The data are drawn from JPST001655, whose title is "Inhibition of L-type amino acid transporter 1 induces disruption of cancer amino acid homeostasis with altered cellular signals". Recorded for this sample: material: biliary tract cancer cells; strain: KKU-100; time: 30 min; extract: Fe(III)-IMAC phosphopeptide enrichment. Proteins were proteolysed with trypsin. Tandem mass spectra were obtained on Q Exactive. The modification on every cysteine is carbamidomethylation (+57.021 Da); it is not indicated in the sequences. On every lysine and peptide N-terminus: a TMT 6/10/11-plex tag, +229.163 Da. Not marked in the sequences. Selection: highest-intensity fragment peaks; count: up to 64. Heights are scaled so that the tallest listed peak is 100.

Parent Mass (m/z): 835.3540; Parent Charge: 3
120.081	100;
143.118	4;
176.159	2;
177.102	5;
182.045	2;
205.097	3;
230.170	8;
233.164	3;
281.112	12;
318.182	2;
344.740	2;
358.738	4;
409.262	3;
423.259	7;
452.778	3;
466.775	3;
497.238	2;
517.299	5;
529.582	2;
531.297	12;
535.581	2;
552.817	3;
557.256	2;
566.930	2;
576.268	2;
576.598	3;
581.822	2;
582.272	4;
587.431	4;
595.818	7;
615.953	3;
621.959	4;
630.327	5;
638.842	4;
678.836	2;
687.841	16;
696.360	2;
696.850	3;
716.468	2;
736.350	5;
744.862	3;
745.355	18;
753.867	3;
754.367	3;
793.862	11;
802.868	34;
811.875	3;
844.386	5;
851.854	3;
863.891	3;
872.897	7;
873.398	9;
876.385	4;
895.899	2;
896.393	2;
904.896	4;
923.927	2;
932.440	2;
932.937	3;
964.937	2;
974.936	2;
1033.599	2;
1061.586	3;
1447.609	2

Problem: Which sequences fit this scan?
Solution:
* KEESEES[Phospho]DDDM[Oxidation]GFGLFD, 0.99

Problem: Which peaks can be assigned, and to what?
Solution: F immonium = 120.081 | internal-GF-CO = 177.102 | internal-GF = 205.097 | cleaved tag = 230.170 | y2 = 281.112 | internal-FGL = 318.182 | b2^2+ = 358.738 | b3^2+ = 423.259 | b4^2+ = 466.775 | b5^2+ = 531.297 | b1 = 587.431 | b6^2+ = 595.818 | b7-H3PO4^2+ = 630.327 | b8-H3PO4^2+ = 687.841 | b2 = 716.468 | b9-H3PO4^2+ = 745.355 | b10-H3PO4^2+ = 802.868 | b10^2+ = 851.854 | b11-H3PO4^2+ = 876.385 | b12-H3PO4^2+ = 904.896 | b5 = 1061.586

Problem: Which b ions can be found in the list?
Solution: b1, b2, b3, b4, b5, b6 and b10.